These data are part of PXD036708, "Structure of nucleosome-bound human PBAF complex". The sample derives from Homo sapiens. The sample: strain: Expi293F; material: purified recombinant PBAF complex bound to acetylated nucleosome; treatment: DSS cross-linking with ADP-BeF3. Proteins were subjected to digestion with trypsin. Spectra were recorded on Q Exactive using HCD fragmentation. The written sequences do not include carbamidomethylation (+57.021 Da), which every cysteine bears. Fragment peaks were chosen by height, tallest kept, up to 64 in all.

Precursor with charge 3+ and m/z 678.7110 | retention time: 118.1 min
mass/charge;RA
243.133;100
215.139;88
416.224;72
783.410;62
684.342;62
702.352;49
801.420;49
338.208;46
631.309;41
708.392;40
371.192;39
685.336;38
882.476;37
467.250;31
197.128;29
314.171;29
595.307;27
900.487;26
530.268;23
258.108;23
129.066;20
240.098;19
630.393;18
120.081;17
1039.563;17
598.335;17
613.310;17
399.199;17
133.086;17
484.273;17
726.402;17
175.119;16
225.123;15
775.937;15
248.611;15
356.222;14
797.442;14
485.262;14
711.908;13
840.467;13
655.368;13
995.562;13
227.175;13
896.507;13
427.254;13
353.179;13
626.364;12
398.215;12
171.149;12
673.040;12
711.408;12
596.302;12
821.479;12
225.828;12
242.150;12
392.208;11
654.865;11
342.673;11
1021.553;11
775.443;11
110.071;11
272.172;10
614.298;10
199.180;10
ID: unidentified